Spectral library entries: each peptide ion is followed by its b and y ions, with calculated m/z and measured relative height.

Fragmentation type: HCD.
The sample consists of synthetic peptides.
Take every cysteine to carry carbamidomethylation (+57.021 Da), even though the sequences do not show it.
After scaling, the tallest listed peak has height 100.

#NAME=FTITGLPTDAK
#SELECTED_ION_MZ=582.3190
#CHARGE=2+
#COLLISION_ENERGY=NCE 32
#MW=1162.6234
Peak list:
147.113 : 8 y1;
218.150 : 12 y2;
249.123 : 44 b2;
333.177 : 9 y3;
362.207 : 2 b3;
401.719 : 1 y8 2+;
434.225 : 3 y4;
463.255 : 4 b4;
520.277 : 3 b5;
531.277 : 100 y5;
644.361 : 12 y6;
701.383 : 55 y7;
802.430 : 96 y8;
915.515 : 47 y9;
1016.562 : 8 y10

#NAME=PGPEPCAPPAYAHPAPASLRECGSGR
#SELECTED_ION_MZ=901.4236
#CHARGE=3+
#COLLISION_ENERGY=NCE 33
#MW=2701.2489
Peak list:
155.081 : 24 b2;
175.119 : 14 y1;
252.134 : 10 b3;
381.177 : 50 b4;
478.230 : 5 b5;
679.336 : 32 y13 2+;
709.297 : 6 b7;
747.865 : 14 y14 2+;
783.384 : 8 y15 2+;
864.915 : 12 y16 2+;
900.434 : 6 y17 2+;
948.960 : 16 y18 2+;
997.487 : 100 y19 2+;
1033.005 : 21 y20 2+;
1084.023 : 8 b21 2+;
1113.021 : 12 y21 2+;
1161.547 : 90 y22 2+;
1226.068 : 8 y23 2+;
1357.664 : 8 y13

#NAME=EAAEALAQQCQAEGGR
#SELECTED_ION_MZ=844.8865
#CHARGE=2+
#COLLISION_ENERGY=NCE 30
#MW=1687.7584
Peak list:
175.119 : 5 y1;
201.087 : 17 b2;
232.140 : 5 y2;
272.124 : 29 b3;
289.162 : 20 y3;
401.167 : 10 b4;
418.204 : 13 y4;
472.204 : 19 b5;
489.242 : 11 y5;
585.288 : 14 b6;
609.288 : 2 y11 2+;
617.300 : 9 y6;
644.807 : 2 y12 2+;
656.325 : 8 b7;
777.331 : 29 y7;
784.384 : 3 b8;
905.389 : 31 y8;
1033.448 : 55 y9;
1104.485 : 100 y10;
1200.531 : 4 b11;
1217.569 : 42 y11;
1271.568 : 2 b12;
1288.606 : 22 y12;
1417.649 : 4 y13

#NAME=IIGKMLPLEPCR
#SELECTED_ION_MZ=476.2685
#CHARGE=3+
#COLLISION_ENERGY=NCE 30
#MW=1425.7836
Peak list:
175.119 : 13 y1;
216.605 : 20 y3 2+;
227.175 : 12 b2;
272.170 : 2 b5 2+;
335.150 : 6 y2;
377.238 : 5 b7 2+;
386.195 : 10 y6 2+;
412.292 : 3 b4;
432.202 : 100 y3;
543.332 : 15 b5;
561.245 : 29 y4;
572.304 : 4 y9 2+;
600.815 : 17 y10 2+;
657.357 : 9 y11 2+;
674.329 : 21 y5;
771.382 : 96 y6;
866.553 : 8 b8;
884.466 : 17 y7;
1015.506 : 14 y8

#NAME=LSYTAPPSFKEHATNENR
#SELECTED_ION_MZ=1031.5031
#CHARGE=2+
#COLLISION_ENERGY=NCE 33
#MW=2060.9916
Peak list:
175.119 : 7 y1;
201.123 : 2 b2;
289.162 : 7 y2;
465.234 : 8 b4;
536.271 : 3 b5;
633.295 : 4 y5;
704.332 : 8 y6;
715.345 : 13 y12 2+;
763.871 : 100 y13 2+;
799.390 : 7 y14 2+;
841.391 : 12 y7;
931.445 : 2 y16 2+;
970.434 : 12 y8;
974.961 : 2 y17 2+;
1098.529 : 10 y9;
1332.629 : 3 y11;
1429.682 : 12 y12;
1526.735 : 31 y13

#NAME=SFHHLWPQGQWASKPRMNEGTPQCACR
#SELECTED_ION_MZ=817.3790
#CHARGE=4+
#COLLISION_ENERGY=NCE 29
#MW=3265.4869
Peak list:
175.119 : 23 y1;
235.108 : 8 b2;
372.167 : 38 b3;
396.168 : 23 y6 2+;
404.698 : 8 b6 2+;
509.226 : 31 b4;
517.254 : 15 b8 2+;
545.765 : 8 b9 2+;
566.217 : 8 y4;
609.794 : 15 b10 2+;
622.310 : 69 b5;
738.352 : 8 b12 2+;
788.843 : 38 y13 2+;
791.329 : 38 y6;
808.389 : 100 b6;
820.376 : 62 y21 3+;
852.890 : 15 y14 2+;
882.402 : 23 y22 3+;
896.406 : 69 y15 2+;
931.925 : 100 y16 2+;
949.398 : 15 y8;
965.783 : 8 y24 3+;
1024.964 : 62 y17 2+;
1033.500 : 15 b8;
1088.994 : 15 y18 2+;
1090.522 : 15 b9;
1117.504 : 31 y19 2+;
1218.580 : 15 b10;
1230.060 : 31 y21 2+

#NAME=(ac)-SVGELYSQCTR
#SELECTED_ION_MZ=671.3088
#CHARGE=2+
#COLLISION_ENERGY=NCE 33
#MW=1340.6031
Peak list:
175.119 : 40 y1;
229.118 : 17 b2;
276.167 : 8 y2;
286.140 : 73 b3;
415.182 : 43 b4;
436.197 : 19 y3;
528.266 : 12 b5;
564.256 : 15 y4;
651.288 : 66 y5;
814.351 : 100 y6;
927.435 : 48 y7;
1056.478 : 8 y8;
1113.499 : 24 y9

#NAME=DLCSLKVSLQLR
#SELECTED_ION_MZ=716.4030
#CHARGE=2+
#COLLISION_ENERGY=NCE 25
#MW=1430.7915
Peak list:
602.348 : 100 y10 2+;
616.378 : 50 y5;
658.890 : 100 y11 2+;
715.446 : 100 y6;
843.541 : 50 y7

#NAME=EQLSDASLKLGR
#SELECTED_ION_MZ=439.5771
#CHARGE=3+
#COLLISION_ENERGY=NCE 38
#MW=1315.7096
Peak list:
175.119 : 29 y1;
232.140 : 40 y2;
237.163 : 11 y4 2+;
258.108 : 11 b2;
293.705 : 13 y5 2+;
337.221 : 41 y6 2+;
345.224 : 93 y3;
372.740 : 55 y7 2+;
430.253 : 26 y8 2+;
473.319 : 100 y4;
473.769 : 48 y9 2+;
530.311 : 4 y10 2+;
586.404 : 45 y5;
673.436 : 56 y6;
744.473 : 35 y7;
859.500 : 19 y8;
946.532 : 20 y9

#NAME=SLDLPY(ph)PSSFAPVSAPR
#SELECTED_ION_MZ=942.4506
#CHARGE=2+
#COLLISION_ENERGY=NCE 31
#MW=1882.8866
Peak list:
175.119 : 1 y1;
201.123 : 9 b2;
272.172 : 4 y2;
316.150 : 29 b3;
343.209 : 2 y3;
429.234 : 2 b4;
430.241 : 4 y4;
558.296 : 3 y11 2+;
626.362 : 19 y6;
679.811 : 2 y12 2+;
697.399 : 9 y7;
728.337 : 100 y13 2+;
769.317 : 2 b6;
784.879 : 16 y14 2+;
844.468 : 6 y8;
931.500 : 5 y9;
1018.532 : 2 y10;
1115.584 : 74 y11;
1358.614 : 5 y12;
1455.667 : 23 y13